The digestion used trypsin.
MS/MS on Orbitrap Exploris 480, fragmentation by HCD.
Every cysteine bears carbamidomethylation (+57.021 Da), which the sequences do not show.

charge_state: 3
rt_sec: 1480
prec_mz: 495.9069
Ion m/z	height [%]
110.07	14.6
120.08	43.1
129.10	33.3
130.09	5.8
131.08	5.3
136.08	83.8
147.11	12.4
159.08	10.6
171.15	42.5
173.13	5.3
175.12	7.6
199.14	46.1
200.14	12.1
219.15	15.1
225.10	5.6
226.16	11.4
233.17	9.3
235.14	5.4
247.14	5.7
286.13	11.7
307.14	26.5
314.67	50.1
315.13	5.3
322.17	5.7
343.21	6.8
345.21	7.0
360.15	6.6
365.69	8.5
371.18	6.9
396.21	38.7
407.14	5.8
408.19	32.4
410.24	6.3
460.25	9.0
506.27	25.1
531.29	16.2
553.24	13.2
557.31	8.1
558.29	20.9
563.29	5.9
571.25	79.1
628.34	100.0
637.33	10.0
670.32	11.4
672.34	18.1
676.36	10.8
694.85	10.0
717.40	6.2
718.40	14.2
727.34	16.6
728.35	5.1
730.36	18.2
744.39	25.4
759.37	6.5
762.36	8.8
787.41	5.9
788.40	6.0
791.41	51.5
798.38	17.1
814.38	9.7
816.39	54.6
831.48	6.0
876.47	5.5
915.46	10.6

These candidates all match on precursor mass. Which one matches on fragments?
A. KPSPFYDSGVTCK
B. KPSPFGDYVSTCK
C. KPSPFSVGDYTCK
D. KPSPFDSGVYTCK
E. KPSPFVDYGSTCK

Option D, KPSPFDSGVYTCK.

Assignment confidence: high
Annotation: imm. Y = 136.08 | y4 = 571.25 | b8 = 816.39 | imm. F = 120.08 | y1-H2O = 129.10 | y3 = 408.19 | y2 = 307.14 | b6 = 672.34 | b8-H2O = 798.38 | y6 = 727.34 | y4-H2O = 553.24 | y1 = 147.11 | y4++ = 286.13 | b2 = 226.16 | y5 = 670.32 | b9 = 915.46 | y7 = 814.38 | b5 = 557.31 | b7-H2O++ = 371.18 | int. PFD = 360.15 | b7 = 759.37 | b4 = 410.24 | y1-NH3 = 130.09
Probably co-isolated: VVYPAVEGR [z=2] - y1 = 175.12 | b2 = 199.14 | y4 = 460.25 | y5 = 531.29 | y6 = 628.34 | y7 = 791.41